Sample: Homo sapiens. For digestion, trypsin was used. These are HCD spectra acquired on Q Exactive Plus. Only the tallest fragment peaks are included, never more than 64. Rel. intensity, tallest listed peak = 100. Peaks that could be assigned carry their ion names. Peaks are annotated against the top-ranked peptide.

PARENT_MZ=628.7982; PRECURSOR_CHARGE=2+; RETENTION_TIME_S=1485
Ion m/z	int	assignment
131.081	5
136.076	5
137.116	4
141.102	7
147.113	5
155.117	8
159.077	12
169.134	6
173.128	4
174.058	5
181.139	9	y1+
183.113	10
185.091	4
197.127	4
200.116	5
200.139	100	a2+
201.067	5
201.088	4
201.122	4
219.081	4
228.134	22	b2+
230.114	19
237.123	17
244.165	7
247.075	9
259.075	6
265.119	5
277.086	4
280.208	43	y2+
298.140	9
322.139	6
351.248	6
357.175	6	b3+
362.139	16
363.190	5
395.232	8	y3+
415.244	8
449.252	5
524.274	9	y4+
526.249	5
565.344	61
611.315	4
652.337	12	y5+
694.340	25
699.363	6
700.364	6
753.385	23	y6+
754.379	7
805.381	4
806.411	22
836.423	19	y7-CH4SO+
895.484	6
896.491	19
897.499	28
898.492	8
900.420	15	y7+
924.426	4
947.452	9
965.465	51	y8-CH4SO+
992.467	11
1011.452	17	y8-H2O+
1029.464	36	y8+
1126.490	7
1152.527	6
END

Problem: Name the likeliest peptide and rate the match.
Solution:
  NIEM(+15.99)TQEDVR(+6.02) - very high, 99%